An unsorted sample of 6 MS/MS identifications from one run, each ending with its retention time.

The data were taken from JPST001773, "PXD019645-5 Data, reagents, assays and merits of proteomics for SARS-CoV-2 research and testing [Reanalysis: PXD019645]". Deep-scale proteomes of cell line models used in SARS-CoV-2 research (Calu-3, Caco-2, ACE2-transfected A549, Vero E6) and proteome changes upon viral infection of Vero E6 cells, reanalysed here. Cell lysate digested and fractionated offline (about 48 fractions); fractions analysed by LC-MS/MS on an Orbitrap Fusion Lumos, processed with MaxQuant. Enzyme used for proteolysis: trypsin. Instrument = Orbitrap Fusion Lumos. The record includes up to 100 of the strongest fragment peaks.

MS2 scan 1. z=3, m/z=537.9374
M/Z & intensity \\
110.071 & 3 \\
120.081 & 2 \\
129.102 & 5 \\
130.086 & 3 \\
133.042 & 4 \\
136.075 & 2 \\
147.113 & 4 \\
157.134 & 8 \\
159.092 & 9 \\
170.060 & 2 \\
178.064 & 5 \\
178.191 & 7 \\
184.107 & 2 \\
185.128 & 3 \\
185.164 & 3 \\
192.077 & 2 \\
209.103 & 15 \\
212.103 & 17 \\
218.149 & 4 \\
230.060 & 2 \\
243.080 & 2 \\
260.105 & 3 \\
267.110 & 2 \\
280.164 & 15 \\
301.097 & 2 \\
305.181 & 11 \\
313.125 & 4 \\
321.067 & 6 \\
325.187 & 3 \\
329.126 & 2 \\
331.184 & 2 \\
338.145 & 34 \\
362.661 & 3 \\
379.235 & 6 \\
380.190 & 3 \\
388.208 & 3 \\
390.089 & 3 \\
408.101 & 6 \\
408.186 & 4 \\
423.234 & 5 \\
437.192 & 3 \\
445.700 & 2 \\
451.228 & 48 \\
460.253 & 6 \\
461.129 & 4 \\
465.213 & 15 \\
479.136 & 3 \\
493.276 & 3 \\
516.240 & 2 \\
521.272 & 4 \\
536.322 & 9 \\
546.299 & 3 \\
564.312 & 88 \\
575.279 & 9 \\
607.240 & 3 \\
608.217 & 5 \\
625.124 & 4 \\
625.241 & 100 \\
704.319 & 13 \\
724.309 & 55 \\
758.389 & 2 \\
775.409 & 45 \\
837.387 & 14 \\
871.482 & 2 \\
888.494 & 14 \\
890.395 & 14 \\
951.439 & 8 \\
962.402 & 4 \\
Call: AHEILPNLVC(cam)C(cam)SAK (near certain)
Explained peaks: immonium H = 110.071, y1-H2O = 129.102, y1-NH3 = 130.086, immonium C(cam) = 133.042, y1 = 147.113, internal-PN-CO = 184.107, b2 = 209.103, internal-PN = 212.103, y2 = 218.149, internal-VC(cam) = 260.105, internal-HE = 267.110, y3 = 305.181, y5(2+) = 313.125, internal-C(cam)C(cam) = 321.067, internal-LPN = 325.187, b6(2+) = 331.184, b3 = 338.145, y6(2+) = 362.661, internal-HEI = 380.190, b7(2+) = 388.208, internal-C(cam)C(cam)S-H2O = 390.089, internal-C(cam)C(cam)S = 408.101, a4 = 423.234, b4 = 451.228, y4 = 465.213, internal-C(cam)C(cam)SA = 479.136, internal-HEIL = 493.276, y9-NH3(2+) = 516.240, a5 = 536.322, b5-H2O = 546.299, b5 = 564.312, y5-NH3 = 608.217, y5 = 625.241, y6 = 724.309, b7-NH3 = 758.389, b7 = 775.409, y7 = 837.387, b8 = 888.494, y8 = 951.439
Eluted at 9.0 min

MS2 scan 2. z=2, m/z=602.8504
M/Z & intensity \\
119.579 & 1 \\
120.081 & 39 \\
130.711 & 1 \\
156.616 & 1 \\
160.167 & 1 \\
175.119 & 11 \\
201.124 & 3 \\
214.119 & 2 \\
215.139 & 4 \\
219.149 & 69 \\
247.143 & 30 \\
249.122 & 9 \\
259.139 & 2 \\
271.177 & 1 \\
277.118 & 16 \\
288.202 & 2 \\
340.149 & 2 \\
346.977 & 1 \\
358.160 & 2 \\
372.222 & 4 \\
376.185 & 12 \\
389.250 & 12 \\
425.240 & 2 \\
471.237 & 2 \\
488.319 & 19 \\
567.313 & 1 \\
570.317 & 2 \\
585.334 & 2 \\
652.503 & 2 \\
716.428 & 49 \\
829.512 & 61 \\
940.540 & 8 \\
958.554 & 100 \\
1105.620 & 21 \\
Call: VFELDLVTLR (near certain)
Explained peaks: immonium F = 120.081, y1 = 175.119, internal-VT = 201.124, internal-TL = 215.139, a2 = 219.149, b2 = 247.143, internal-FE-CO = 249.122, y2-NH3 = 271.177, internal-FE = 277.118, y2 = 288.202, internal-ELD-H2O = 340.149, internal-ELD = 358.160, y3-NH3 = 372.222, b3 = 376.185, y3 = 389.250, y4 = 488.319, y6 = 716.428, y7 = 829.512, y8-H2O = 940.540, y8 = 958.554, y9 = 1105.620
Eluted at 15.0 min

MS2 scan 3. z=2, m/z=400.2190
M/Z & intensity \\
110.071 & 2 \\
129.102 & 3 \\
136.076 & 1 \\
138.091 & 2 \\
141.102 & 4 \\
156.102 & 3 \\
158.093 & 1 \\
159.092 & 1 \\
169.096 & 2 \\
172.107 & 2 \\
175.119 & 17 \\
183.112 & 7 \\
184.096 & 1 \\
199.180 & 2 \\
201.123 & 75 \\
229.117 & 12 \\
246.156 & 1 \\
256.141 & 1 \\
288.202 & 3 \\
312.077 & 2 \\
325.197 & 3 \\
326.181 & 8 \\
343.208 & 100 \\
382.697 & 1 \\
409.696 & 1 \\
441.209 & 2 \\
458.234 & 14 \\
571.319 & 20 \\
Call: DLLDPAR (near certain)
Explained peaks: internal-PA-CO = 141.102, y1-NH3 = 158.093, internal-PA = 169.096, y1 = 175.119, a2 = 201.123, b2 = 229.117, y2 = 246.156, y3-H2O = 325.197, y3-NH3 = 326.181, y3 = 343.208, y4-NH3 = 441.209, y4 = 458.234, y5 = 571.319
Eluted at 9.1 min

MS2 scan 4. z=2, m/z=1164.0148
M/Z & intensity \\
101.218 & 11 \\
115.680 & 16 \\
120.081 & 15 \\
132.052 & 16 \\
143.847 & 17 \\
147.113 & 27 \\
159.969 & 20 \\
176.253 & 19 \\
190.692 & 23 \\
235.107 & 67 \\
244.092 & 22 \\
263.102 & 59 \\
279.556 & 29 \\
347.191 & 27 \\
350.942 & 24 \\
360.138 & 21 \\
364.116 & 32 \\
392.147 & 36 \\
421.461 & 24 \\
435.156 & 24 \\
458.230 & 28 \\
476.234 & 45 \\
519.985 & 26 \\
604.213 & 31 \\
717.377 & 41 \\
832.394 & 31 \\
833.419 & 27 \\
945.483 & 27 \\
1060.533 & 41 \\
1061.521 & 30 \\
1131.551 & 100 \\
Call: DFEETM(ox)DALQADIDQLEAEK (near certain)
Explained peaks: immonium F = 120.081, y1 = 147.113, a2 = 235.107, internal-DQ = 244.092, b2 = 263.102, y3 = 347.191, internal-EET = 360.138, internal-TM(ox)D = 364.116, b3 = 392.147, internal-TM(ox)DA = 435.156, y4-H2O = 458.230, y4 = 476.234, y6 = 717.377, y7 = 832.394, y8 = 945.483, y10 = 1131.551
Eluted at 16.0 min

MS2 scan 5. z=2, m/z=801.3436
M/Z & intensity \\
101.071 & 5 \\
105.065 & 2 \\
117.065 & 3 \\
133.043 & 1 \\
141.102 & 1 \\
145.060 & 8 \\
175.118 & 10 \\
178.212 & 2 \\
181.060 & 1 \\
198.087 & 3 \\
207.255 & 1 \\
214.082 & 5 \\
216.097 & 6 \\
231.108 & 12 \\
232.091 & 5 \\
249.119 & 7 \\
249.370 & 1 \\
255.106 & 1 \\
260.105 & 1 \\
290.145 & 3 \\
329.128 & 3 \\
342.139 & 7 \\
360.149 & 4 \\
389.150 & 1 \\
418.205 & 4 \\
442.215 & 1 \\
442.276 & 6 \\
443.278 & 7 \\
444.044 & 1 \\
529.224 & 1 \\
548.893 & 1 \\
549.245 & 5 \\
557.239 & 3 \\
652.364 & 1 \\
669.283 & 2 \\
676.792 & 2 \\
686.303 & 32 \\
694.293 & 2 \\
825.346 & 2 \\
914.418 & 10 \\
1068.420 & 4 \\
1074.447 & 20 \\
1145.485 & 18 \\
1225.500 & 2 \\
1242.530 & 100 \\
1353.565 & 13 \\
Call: SGSQPAC(cam)LDHMQDR (near certain)
Explained peaks: immonium Q = 101.071, a2 = 117.065, immonium C(cam) = 133.043, b2 = 145.060, y1 = 175.118, internal-SQ-H2O = 198.087, b3-H2O = 214.082, internal-SQ = 216.097, b3 = 232.091, internal-MQ = 260.105, y2 = 290.145, internal-PAC(cam) = 329.128, b4-H2O = 342.139, b4 = 360.149, internal-C(cam)LD = 389.150, y3 = 418.205, y4 = 549.245, internal-PAC(cam)LD = 557.239, y5-NH3 = 669.283, y11-H2O(2+) = 676.792, y5 = 686.303, internal-PAC(cam)LDH = 694.293, y7 = 914.418, y8 = 1074.447, y9 = 1145.485, y10-NH3 = 1225.500, y10 = 1242.530, y11-NH3 = 1353.565
Eluted at 5.0 min

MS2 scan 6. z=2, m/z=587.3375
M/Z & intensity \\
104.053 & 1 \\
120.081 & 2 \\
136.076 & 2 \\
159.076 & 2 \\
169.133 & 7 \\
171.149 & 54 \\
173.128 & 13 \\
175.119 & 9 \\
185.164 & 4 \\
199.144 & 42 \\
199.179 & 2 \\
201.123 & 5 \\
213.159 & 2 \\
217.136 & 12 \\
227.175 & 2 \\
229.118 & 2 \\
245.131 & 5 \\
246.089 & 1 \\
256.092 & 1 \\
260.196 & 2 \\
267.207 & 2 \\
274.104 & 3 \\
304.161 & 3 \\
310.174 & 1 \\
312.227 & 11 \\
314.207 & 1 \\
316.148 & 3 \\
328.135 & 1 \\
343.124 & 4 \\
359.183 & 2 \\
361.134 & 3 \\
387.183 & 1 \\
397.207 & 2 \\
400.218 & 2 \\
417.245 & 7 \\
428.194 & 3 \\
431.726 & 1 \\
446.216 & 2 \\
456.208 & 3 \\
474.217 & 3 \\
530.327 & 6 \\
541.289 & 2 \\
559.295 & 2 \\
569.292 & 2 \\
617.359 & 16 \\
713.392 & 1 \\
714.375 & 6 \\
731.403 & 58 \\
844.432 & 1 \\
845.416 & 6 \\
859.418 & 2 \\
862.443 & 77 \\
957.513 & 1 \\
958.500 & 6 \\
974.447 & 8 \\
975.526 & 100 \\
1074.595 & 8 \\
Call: VVIMNSILER (near certain)
Explained peaks: immonium M = 104.053, a2 = 171.149, internal-SI-CO = 173.128, y1 = 175.119, internal-VI-CO = 185.164, b2 = 199.144, internal-IL-CO = 199.179, internal-SI = 201.123, internal-VI = 213.159, internal-IM-CO = 217.136, internal-IL = 227.175, internal-IM = 245.131, internal-MN = 246.089, y2 = 304.161, b3 = 312.227, internal-SIL = 314.207, y3-NH3 = 400.218, y3 = 417.245, y7(2+) = 431.726, y4 = 530.327, y5 = 617.359, y6-H2O = 713.392, y6-NH3 = 714.375, y6 = 731.403, y7-H2O = 844.432, y7-NH3 = 845.416, y7 = 862.443, y8-H2O = 957.513, y8-NH3 = 958.500, y8 = 975.526, y9 = 1074.595
Eluted at 11.4 min